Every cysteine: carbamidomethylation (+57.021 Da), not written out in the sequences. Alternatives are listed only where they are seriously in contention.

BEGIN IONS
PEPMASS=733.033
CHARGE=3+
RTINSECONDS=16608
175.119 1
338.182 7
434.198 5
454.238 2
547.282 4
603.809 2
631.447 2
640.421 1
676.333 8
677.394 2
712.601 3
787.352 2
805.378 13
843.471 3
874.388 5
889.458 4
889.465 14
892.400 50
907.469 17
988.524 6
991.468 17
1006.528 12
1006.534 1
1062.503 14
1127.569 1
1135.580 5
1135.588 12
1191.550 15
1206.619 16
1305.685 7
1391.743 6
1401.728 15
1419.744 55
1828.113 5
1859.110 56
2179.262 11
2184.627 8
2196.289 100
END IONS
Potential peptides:
#1 M(+15.99)RFLIETVEAVSEEIGSDR (firm, 99%)
Chemical formula: C93H153N25O34S; Theoretical neutral mass: 2196.0732 Da; Order taken from the database: M1-T7, S12-E14, G16-D18
Matched peaks: y1 = 175.119, y4 = 434.198, b7^2 = 454.238, y5 = 547.282, b10^2 = 603.809, y7-H2O = 787.352, b7-CH4SO = 843.471, y8-H2O = 874.388, b7-H2O = 889.458, y8 = 892.400, b7 = 907.469, b8-H2O = 988.524, y9 = 991.468, b8 = 1006.534, y10 = 1062.503, b9 = 1135.580, y11 = 1191.550, b10 = 1206.619, b11 = 1305.685

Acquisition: Biological source: Physcomitrium patens. Digestion enzyme: trypsin. Run on LTQ Orbitrap Velos.